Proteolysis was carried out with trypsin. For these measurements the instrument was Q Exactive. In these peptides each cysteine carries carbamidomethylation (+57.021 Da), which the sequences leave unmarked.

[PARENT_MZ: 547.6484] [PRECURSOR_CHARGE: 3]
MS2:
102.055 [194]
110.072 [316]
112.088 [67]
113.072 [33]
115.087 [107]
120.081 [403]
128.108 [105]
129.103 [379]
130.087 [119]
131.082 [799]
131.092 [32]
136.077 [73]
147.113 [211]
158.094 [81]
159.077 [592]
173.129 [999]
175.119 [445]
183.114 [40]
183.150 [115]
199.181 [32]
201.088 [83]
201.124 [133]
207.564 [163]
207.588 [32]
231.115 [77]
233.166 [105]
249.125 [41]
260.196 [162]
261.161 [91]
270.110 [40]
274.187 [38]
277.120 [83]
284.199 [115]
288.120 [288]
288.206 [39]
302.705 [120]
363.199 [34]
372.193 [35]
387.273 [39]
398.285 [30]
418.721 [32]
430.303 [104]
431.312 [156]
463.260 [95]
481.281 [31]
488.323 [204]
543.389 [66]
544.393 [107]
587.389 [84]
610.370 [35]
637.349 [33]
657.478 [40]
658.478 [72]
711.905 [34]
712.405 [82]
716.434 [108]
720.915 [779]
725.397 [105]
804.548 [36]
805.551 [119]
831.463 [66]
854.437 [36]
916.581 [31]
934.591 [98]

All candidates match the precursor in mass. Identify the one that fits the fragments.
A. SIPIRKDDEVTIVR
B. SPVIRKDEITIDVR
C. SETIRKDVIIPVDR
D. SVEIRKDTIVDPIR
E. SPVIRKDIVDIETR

Pick A, SIPIRKDDEVTIVR. Matches (b and y ions) = 10 for A, 4 for B, 1 for C, 2 for D and 1 for E.

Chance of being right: 99%
Labelled peaks: 102.055: E immonium; 112.088: R-NH3 immonium; 158.094: y1-NH3; 173.129: a2; 175.119: y1; 183.114: b2-H2O; 201.124: b2; 274.187: y2; 387.273: y3; 463.260: b8 2+; 488.323: y4; 587.389: y5; 610.370: internal PIRKD; 711.905: y12-H2O 2+; 712.405: y12-NH3 2+; 716.434: y6; 720.915: y12 2+; 725.397: b13-NH3 2+; 831.463: y7